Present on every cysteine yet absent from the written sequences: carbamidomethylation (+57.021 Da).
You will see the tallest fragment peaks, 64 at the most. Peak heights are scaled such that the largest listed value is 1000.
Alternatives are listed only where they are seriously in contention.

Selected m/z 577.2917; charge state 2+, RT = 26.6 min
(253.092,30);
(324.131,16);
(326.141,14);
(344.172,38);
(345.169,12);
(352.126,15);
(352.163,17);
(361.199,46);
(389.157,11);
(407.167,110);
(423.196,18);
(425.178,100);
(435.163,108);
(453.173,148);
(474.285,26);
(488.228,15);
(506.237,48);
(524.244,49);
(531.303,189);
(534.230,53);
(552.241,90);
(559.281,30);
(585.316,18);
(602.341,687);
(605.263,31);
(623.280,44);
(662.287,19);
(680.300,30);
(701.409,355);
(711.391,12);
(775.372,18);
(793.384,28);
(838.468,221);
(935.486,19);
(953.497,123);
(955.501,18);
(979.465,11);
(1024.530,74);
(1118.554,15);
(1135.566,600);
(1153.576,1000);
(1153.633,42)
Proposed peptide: EADHVAGIWR, 99%
Modified residues: none; Formula: C51H76N16O15; Calculated monoisotopic mass: 1152.5676 Da; Precursor mass error: +1.1 ppm; Explained intensity: 79%; Backbone bonds with an ion: 9 of 9; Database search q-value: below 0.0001; Taxon: Caulobacter vibrioides; Observed mass: 1152.569 Da; Order not shown by the fragments: none
Peaks accounted for:
ion	m/z
y2	361.199
y3	474.285
y4	531.303
y5	602.341
y6	701.409
y7	838.468
y8	953.497
y9	1024.530
b4	453.173
b5	552.241
b6	623.280
b7	680.300
b8	793.384
b9	979.465
y2-NH3	344.172
y5-NH3	585.316
y8-H2O	935.486
b4-H2O	435.163
b5-H2O	534.230
b6-H2O	605.263
b7-H2O	662.287
b8-H2O	775.372
a4	425.178
a5	524.244
parent	1153.576
int. DH	253.092
int. ADH	324.131
int. DHV	352.163
int. ADHV	423.196

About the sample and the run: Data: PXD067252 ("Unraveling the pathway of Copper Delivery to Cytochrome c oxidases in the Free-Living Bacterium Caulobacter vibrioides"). Organism of origin: Caulobacter vibrioides NA1000. Sample details: strain: NA1000; material: whole cells. Digest: trypsin. Spectra from timsTOF Pro.